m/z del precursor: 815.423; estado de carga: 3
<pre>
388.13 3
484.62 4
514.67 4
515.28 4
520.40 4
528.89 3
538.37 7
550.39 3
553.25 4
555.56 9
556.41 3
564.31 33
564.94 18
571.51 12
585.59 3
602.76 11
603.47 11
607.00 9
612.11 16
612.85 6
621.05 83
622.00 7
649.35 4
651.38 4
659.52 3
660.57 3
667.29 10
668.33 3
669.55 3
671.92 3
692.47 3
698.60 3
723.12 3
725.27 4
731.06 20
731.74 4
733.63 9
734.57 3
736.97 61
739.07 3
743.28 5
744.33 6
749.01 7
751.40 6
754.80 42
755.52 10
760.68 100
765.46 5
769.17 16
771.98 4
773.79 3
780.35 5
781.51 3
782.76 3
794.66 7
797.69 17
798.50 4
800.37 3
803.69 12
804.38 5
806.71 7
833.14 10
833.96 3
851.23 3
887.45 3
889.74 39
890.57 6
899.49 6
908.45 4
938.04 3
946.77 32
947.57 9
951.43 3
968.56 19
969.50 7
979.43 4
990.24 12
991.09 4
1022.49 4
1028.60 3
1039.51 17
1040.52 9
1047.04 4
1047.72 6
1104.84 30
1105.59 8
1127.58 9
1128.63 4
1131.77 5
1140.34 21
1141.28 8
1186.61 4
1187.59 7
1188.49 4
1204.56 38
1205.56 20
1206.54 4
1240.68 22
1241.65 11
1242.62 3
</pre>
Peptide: ANSAGATRAVEVLPKAGALNSNDAF
Match probability: 0.99
PTMs: none
Chemical formula: C104H170N32O36
Calculated monoisotopic mass: 2443.2455 Da
Backbone bonds with an ion: 14 of 24
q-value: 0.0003
Taxon: Homo sapiens
Precursor neutral mass: 2443.247 Da
Termini: one end was not made by the enzyme
Stretches of unproven order: A1-A9, P14-K15, N22-D23
Fragment ions: 553.25: y5; 564.31: b12++; 602.76: y12++; 612.11: b13-H2O++; 621.05: b13++; 667.29: y6; 668.33: y6 13C; 733.63: b15++; 736.97: b23+++; 760.68: b24+++; 769.17: b16++; 780.35: y7; 781.51: y7 13C; 797.69: b17++; 800.37: b9; 833.14: b18++; 889.74: b19++; 899.49: b10; 908.45: y9; 946.77: b20++; 979.43: y10; 990.24: b21++; 1028.60: b11; 1104.84: b23++; 1127.58: b12; 1128.63: b12 13C; 1140.34: b24++; 1204.56: y12; 1205.56: y12 13C; 1240.68: b13; 1241.65: b13 13C

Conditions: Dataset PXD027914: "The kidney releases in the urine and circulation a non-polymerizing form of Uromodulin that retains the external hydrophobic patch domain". The sample was prepared from Homo sapiens. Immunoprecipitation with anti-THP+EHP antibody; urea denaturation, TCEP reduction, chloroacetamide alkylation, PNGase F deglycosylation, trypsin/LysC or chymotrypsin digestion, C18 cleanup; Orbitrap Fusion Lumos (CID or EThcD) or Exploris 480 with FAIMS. Sample details: method: Orbitrap Fusion Lumos, chymotrypsin digest, CID. Enzyme: chymotrypsin. Peptide fragmentation: CID. Fragment m/z values are accurate only to about 0.5.